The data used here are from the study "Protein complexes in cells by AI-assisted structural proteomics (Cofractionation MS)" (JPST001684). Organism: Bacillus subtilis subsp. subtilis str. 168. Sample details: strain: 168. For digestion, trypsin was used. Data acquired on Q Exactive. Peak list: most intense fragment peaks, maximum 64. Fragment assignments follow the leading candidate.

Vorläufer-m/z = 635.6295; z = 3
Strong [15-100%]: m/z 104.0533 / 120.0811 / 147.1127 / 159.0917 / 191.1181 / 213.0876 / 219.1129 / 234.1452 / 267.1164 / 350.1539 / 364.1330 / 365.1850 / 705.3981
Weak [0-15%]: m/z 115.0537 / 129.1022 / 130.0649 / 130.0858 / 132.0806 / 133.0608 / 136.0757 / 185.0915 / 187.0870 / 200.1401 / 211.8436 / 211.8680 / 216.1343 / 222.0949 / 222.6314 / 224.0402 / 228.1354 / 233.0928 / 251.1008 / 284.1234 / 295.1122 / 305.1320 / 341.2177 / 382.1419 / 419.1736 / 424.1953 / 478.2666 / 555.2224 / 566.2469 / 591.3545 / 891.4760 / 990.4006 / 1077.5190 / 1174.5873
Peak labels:
104.0533: immonium M
120.0811: immonium F
129.1022: y1-H2O+
130.0858: y1-NH3+
136.0757: immonium Y
147.1127: y1+
159.0917: immonium W
185.0915: int PD-CO
191.1181: a2+
200.1401: int NL-CO
213.0876: int PD
216.1343: y2-H2O+
219.1129: b2+
228.1354: int NL
233.0928: int YS-H2O
234.1452: y2+
251.1008: int YS
267.1164: int MY-CO
284.1234: int PDA
295.1122: int MY
341.2177: int NLL
350.1539: b3+
364.1330: int MYS-H2O
365.1850: y3+
382.1419: int MYS
478.2666: y4+
591.3545: y5+
705.3981: y6+
891.4760: y7+
1174.5873: y10+
Ranked matches:
  AFMYSMPDAWNLLMSK: 99%
Modifications: none
Explained intensity: 86%
Bond coverage: 10 of 15
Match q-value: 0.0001
Protein: Uroporphyrinogen decarboxylase (hemE, P32395)
Residues: 169-184
Protein's organism: Bacillus subtilis
Measured neutral mass: 1903.867 Da
Order taken from the database: A1-F2, Y4-M6, P7-A9